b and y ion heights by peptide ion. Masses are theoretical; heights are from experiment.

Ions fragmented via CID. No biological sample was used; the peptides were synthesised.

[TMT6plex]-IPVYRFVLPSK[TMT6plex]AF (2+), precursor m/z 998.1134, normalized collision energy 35
x=343.254 | ab=30 | annotation=b1
x=440.307 | ab=2 | annotation=b2
x=539.375 | ab=5 | annotation=b3
x=594.381 | ab=6 | annotation=y3
x=609.384 | ab=2 | annotation=b8²⁺
x=647.398 | ab=5 | annotation=y9²⁺
x=657.910 | ab=17 | annotation=b9²⁺
x=681.413 | ab=7 | annotation=y4
x=701.426 | ab=2 | annotation=b10²⁺
x=702.439 | ab=6 | annotation=b4
x=728.929 | ab=4 | annotation=y10²⁺
x=778.466 | ab=100 | annotation=y5
x=826.990 | ab=87 | annotation=y12²⁺
x=858.540 | ab=19 | annotation=b5
x=880.055 | ab=82 | annotation=b11²⁺
x=891.550 | ab=30 | annotation=y6
x=915.574 | ab=66 | annotation=b12²⁺
x=990.619 | ab=2 | annotation=y7
x=1005.608 | ab=3 | annotation=b6
x=1104.677 | ab=17 | annotation=b7
x=1137.687 | ab=17 | annotation=y8
x=1217.761 | ab=63 | annotation=b8
x=1293.788 | ab=4 | annotation=y9
x=1314.814 | ab=2 | annotation=b9
x=1401.846 | ab=3 | annotation=b10
x=1456.851 | ab=4 | annotation=y10
x=1555.920 | ab=1 | annotation=y11
x=1652.973 | ab=89 | annotation=y12

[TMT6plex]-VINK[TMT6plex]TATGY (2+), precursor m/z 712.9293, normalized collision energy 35
x=329.239 | ab=33 | annotation=b1
x=340.150 | ab=1 | annotation=y3
x=442.323 | ab=18 | annotation=b2
x=457.315 | ab=25 | annotation=b4²⁺
x=507.839 | ab=51 | annotation=b5²⁺
x=512.235 | ab=1 | annotation=y5
x=543.358 | ab=81 | annotation=b6²⁺
x=556.366 | ab=12 | annotation=b3
x=593.882 | ab=100 | annotation=b7²⁺
x=622.392 | ab=47 | annotation=b8²⁺
x=869.493 | ab=13 | annotation=y6
x=913.624 | ab=5 | annotation=b4
x=983.536 | ab=31 | annotation=y7
x=1014.671 | ab=4 | annotation=b5
x=1085.708 | ab=4 | annotation=b6
x=1096.620 | ab=54 | annotation=y8

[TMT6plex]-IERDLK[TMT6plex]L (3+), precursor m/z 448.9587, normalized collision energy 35
x=314.703 | ab=25 | annotation=b3²⁺
x=343.254 | ab=25 | annotation=b1
x=372.216 | ab=100 | annotation=b4²⁺
x=428.758 | ab=44 | annotation=b5²⁺
x=437.290 | ab=69 | annotation=y5²⁺
x=472.297 | ab=44 | annotation=b2
x=489.360 | ab=50 | annotation=y2
x=501.811 | ab=19 | annotation=y6²⁺
x=602.444 | ab=44 | annotation=y3
x=607.387 | ab=56 | annotation=b6²⁺
x=717.471 | ab=19 | annotation=y4

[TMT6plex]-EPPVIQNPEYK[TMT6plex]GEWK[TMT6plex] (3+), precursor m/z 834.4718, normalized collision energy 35
x=359.213 | ab=15 | annotation=b1
x=376.276 | ab=4 | annotation=y1
x=456.266 | ab=3 | annotation=b2
x=553.318 | ab=3 | annotation=b3
x=562.355 | ab=10 | annotation=y2
x=634.874 | ab=11 | annotation=y6²⁺
x=652.387 | ab=7 | annotation=b4
x=691.398 | ab=3 | annotation=y3
x=699.395 | ab=3 | annotation=y7²⁺
x=747.922 | ab=21 | annotation=y8²⁺
x=748.419 | ab=29 | annotation=y4
x=765.471 | ab=7 | annotation=b5
x=804.943 | ab=13 | annotation=y9²⁺
x=868.972 | ab=7 | annotation=y10²⁺
x=877.498 | ab=6 | annotation=b11²⁺
x=893.529 | ab=5 | annotation=b6
x=906.009 | ab=4 | annotation=b12²⁺
x=925.514 | ab=13 | annotation=y11²⁺
x=970.530 | ab=11 | annotation=b13²⁺
x=975.048 | ab=3 | annotation=y12²⁺
x=1007.572 | ab=9 | annotation=b7
x=1023.575 | ab=8 | annotation=y13²⁺
x=1063.570 | ab=8 | annotation=b14²⁺
x=1072.101 | ab=100 | annotation=y14²⁺
x=1104.625 | ab=1 | annotation=b8
x=1105.677 | ab=4 | annotation=y5
x=1233.668 | ab=3 | annotation=b9
x=1268.740 | ab=3 | annotation=y6
x=1396.731 | ab=2 | annotation=b10
x=1397.783 | ab=3 | annotation=y7
x=1494.836 | ab=5 | annotation=y8

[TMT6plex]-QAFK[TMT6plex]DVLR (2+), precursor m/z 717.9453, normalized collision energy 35
x=288.203 | ab=3 | annotation=y2
x=358.229 | ab=9 | annotation=b1
x=387.271 | ab=59 | annotation=y3
x=429.266 | ab=7 | annotation=b2
x=467.300 | ab=4 | annotation=b4²⁺
x=502.298 | ab=5 | annotation=y4
x=524.813 | ab=27 | annotation=b5²⁺
x=539.335 | ab=7 | annotation=y7²⁺
x=574.347 | ab=15 | annotation=b6²⁺
x=576.334 | ab=8 | annotation=b3
x=630.889 | ab=28 | annotation=b7²⁺
x=859.556 | ab=6 | annotation=y5
x=933.592 | ab=6 | annotation=b4
x=1006.625 | ab=10 | annotation=y6
x=1048.619 | ab=100 | annotation=b5
x=1077.662 | ab=20 | annotation=y7
x=1147.688 | ab=8 | annotation=b6
x=1260.772 | ab=27 | annotation=b7

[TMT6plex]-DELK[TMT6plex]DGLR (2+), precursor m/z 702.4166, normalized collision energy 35
x=230.629 | ab=7 | annotation=y4²⁺
x=345.224 | ab=76 | annotation=y3
x=409.258 | ab=2 | annotation=y5²⁺
x=460.251 | ab=3 | annotation=y4
x=465.800 | ab=4 | annotation=y6²⁺
x=472.794 | ab=3 | annotation=b4²⁺
x=474.240 | ab=7 | annotation=b2
x=530.322 | ab=65 | annotation=y7²⁺
x=558.819 | ab=3 | annotation=b6²⁺
x=587.324 | ab=5 | annotation=b3
x=615.361 | ab=10 | annotation=b7²⁺
x=817.509 | ab=3 | annotation=y5
x=930.593 | ab=7 | annotation=y6
x=944.582 | ab=3 | annotation=b4
x=1059.609 | ab=100 | annotation=b5
x=1116.630 | ab=2 | annotation=b6
x=1229.714 | ab=10 | annotation=b7

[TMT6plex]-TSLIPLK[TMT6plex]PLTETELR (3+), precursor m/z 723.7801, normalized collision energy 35
x=288.203 | ab=31 | annotation=y2
x=331.218 | ab=5 | annotation=b1
x=374.695 | ab=1 | annotation=y6²⁺
x=417.246 | ab=1 | annotation=y3
x=418.250 | ab=10 | annotation=b2
x=518.293 | ab=14 | annotation=y4
x=531.334 | ab=34 | annotation=b3
x=606.410 | ab=59 | annotation=b7²⁺
x=644.418 | ab=57 | annotation=b4
x=647.336 | ab=2 | annotation=y5
x=654.936 | ab=2 | annotation=b8²⁺
x=658.393 | ab=7 | annotation=y9²⁺
x=711.478 | ab=4 | annotation=b9²⁺
x=714.935 | ab=2 | annotation=y10²⁺
x=741.471 | ab=3 | annotation=b5
x=748.384 | ab=5 | annotation=y6
x=762.002 | ab=5 | annotation=b10²⁺
x=763.461 | ab=77 | annotation=y11²⁺
x=820.003 | ab=13 | annotation=y12²⁺
x=826.524 | ab=27 | annotation=b11²⁺
x=854.555 | ab=8 | annotation=b6
x=861.468 | ab=3 | annotation=y7
x=877.047 | ab=9 | annotation=b12²⁺
x=920.061 | ab=12 | annotation=y14²⁺
x=941.569 | ab=100 | annotation=b13²⁺
x=958.520 | ab=56 | annotation=y8
x=998.111 | ab=13 | annotation=b14²⁺
x=1211.813 | ab=3 | annotation=b7
x=1315.778 | ab=1 | annotation=y9
x=1525.915 | ab=7 | annotation=y11

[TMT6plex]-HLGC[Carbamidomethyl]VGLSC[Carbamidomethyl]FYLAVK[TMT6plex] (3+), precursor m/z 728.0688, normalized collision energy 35
x=330.236 | ab=1 | annotation=y4²⁺
x=367.229 | ab=2 | annotation=b1
x=376.276 | ab=37 | annotation=y1
x=398.720 | ab=1 | annotation=b5²⁺
x=427.231 | ab=3 | annotation=b6²⁺
x=475.344 | ab=36 | annotation=y2
x=483.773 | ab=5 | annotation=b7²⁺
x=485.302 | ab=1 | annotation=y6²⁺
x=527.289 | ab=3 | annotation=b8²⁺
x=537.335 | ab=2 | annotation=b3
x=546.381 | ab=41 | annotation=y3
x=565.318 | ab=1 | annotation=y7²⁺
x=607.305 | ab=9 | annotation=b9²⁺
x=608.833 | ab=4 | annotation=y8²⁺
x=659.465 | ab=25 | annotation=y4
x=665.376 | ab=3 | annotation=y9²⁺
x=680.839 | ab=25 | annotation=b10²⁺
x=693.886 | ab=4 | annotation=y10²⁺
x=697.365 | ab=20 | annotation=b4
x=743.420 | ab=3 | annotation=y11²⁺
x=762.370 | ab=54 | annotation=b11²⁺
x=796.434 | ab=4 | annotation=b5
x=818.912 | ab=77 | annotation=b12²⁺
x=822.529 | ab=14 | annotation=y5
x=823.436 | ab=7 | annotation=y12²⁺
x=854.431 | ab=100 | annotation=b13²⁺
x=903.965 | ab=45 | annotation=b14²⁺
x=908.489 | ab=2 | annotation=y14²⁺
x=966.539 | ab=4 | annotation=b7
x=969.597 | ab=7 | annotation=y6
x=1053.571 | ab=2 | annotation=b8
x=1129.628 | ab=2 | annotation=y7

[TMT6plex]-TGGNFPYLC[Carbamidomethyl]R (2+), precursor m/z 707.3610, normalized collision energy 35
x=331.218 | ab=27 | annotation=b1
x=335.150 | ab=10 | annotation=y2
x=388.239 | ab=11 | annotation=b2
x=445.261 | ab=9 | annotation=b3
x=448.234 | ab=10 | annotation=y3
x=485.234 | ab=3 | annotation=y7²⁺
x=513.745 | ab=5 | annotation=y8²⁺
x=542.256 | ab=3 | annotation=y9²⁺
x=559.304 | ab=100 | annotation=b4
x=611.297 | ab=10 | annotation=y4
x=708.350 | ab=2 | annotation=y5
x=803.425 | ab=10 | annotation=b6
x=855.418 | ab=26 | annotation=y6
x=966.488 | ab=71 | annotation=b7
x=969.461 | ab=11 | annotation=y7
x=1026.483 | ab=17 | annotation=y8
x=1079.572 | ab=48 | annotation=b8
x=1083.504 | ab=65 | annotation=y9
x=1239.603 | ab=40 | annotation=b9

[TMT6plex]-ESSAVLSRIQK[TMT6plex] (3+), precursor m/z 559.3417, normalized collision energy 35
x=359.213 | ab=14 | annotation=b1
x=376.276 | ab=32 | annotation=y1
x=387.263 | ab=5 | annotation=y4²⁺
x=430.779 | ab=5 | annotation=y5²⁺
x=446.245 | ab=5 | annotation=b2
x=487.321 | ab=18 | annotation=y6²⁺
x=504.334 | ab=41 | annotation=y2
x=530.303 | ab=34 | annotation=b8²⁺
x=533.277 | ab=7 | annotation=b3
x=536.856 | ab=2 | annotation=y7²⁺
x=572.374 | ab=9 | annotation=y8²⁺
x=586.845 | ab=5 | annotation=b9²⁺
x=604.314 | ab=25 | annotation=b4
x=615.890 | ab=18 | annotation=y9²⁺
x=617.418 | ab=41 | annotation=y3
x=650.875 | ab=23 | annotation=b10²⁺
x=659.406 | ab=100 | annotation=y10²⁺
x=703.382 | ab=52 | annotation=b5
x=773.519 | ab=2 | annotation=y4
x=816.466 | ab=18 | annotation=b6
x=903.498 | ab=5 | annotation=b7
x=973.636 | ab=2 | annotation=y6

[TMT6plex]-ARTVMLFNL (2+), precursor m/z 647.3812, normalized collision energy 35
x=246.145 | ab=8 | annotation=y2
x=301.207 | ab=2 | annotation=b1
x=329.216 | ab=3 | annotation=b4²⁺
x=393.213 | ab=5 | annotation=y3
x=394.736 | ab=16 | annotation=b5²⁺
x=451.278 | ab=42 | annotation=b6²⁺
x=457.308 | ab=3 | annotation=b2
x=506.297 | ab=2 | annotation=y4
x=524.812 | ab=100 | annotation=b7²⁺
x=558.356 | ab=3 | annotation=b3
x=657.424 | ab=8 | annotation=b4
x=788.465 | ab=22 | annotation=b5
x=837.454 | ab=3 | annotation=y7
x=901.549 | ab=48 | annotation=b6
x=993.555 | ab=3 | annotation=y8
x=1048.617 | ab=47 | annotation=b7
x=1162.660 | ab=5 | annotation=b8

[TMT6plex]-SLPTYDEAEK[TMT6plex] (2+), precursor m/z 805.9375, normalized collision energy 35
x=317.202 | ab=29 | annotation=b1
x=376.276 | ab=18 | annotation=y1
x=410.716 | ab=1 | annotation=y5²⁺
x=430.286 | ab=36 | annotation=b2
x=492.248 | ab=10 | annotation=y6²⁺
x=505.318 | ab=15 | annotation=y2
x=527.339 | ab=5 | annotation=b3
x=542.772 | ab=2 | annotation=y7²⁺
x=576.355 | ab=24 | annotation=y3
x=591.298 | ab=7 | annotation=y8²⁺
x=628.387 | ab=9 | annotation=b4
x=647.840 | ab=15 | annotation=y9²⁺
x=705.398 | ab=66 | annotation=y4
x=791.450 | ab=20 | annotation=b5
x=820.425 | ab=13 | annotation=y5
x=906.477 | ab=51 | annotation=b6
x=983.488 | ab=13 | annotation=y6
x=1035.520 | ab=13 | annotation=b7
x=1084.536 | ab=10 | annotation=y7
x=1106.557 | ab=8 | annotation=b8
x=1181.589 | ab=100 | annotation=y8
x=1235.599 | ab=12 | annotation=b9
x=1294.673 | ab=11 | annotation=y9

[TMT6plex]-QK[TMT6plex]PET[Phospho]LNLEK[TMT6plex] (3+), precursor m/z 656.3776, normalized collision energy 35
x=253.163 | ab=2 | annotation=y2²⁺
x=358.229 | ab=29 | annotation=b1
x=376.276 | ab=16 | annotation=y1
x=406.773 | ab=1 | annotation=b3²⁺
x=471.295 | ab=21 | annotation=b4²⁺
x=505.318 | ab=15 | annotation=y2
x=513.775 | ab=34 | annotation=y6²⁺
x=561.802 | ab=15 | annotation=b5²⁺
x=578.297 | ab=11 | annotation=y7²⁺
x=618.344 | ab=100 | annotation=b6²⁺
x=618.402 | ab=57 | annotation=y3
x=626.823 | ab=16 | annotation=y8²⁺
x=675.365 | ab=13 | annotation=b7²⁺
x=715.487 | ab=8 | annotation=b2
x=731.907 | ab=6 | annotation=b8²⁺
x=732.445 | ab=22 | annotation=y4
x=796.428 | ab=8 | annotation=b9²⁺
x=805.452 | ab=6 | annotation=y9²⁺
x=812.539 | ab=3 | annotation=b3
x=845.529 | ab=31 | annotation=y5
x=941.582 | ab=1 | annotation=b4
x=1026.543 | ab=1 | annotation=y6
x=1155.586 | ab=7 | annotation=y7
x=1252.639 | ab=3 | annotation=y8

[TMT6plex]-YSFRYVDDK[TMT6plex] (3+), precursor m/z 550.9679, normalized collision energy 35
x=376.276 | ab=40 | annotation=y1
x=392.221 | ab=18 | annotation=b4²⁺
x=393.234 | ab=4 | annotation=b1
x=473.753 | ab=6 | annotation=b5²⁺
x=480.266 | ab=4 | annotation=b2
x=491.303 | ab=44 | annotation=y2
x=512.785 | ab=1 | annotation=y6²⁺
x=523.287 | ab=6 | annotation=b6²⁺
x=580.801 | ab=100 | annotation=b7²⁺
x=586.319 | ab=2 | annotation=y7²⁺
x=606.330 | ab=21 | annotation=y3
x=627.334 | ab=3 | annotation=b3
x=629.835 | ab=9 | annotation=y8²⁺
x=638.314 | ab=44 | annotation=b8²⁺
x=705.398 | ab=5 | annotation=y4
x=868.461 | ab=7 | annotation=y5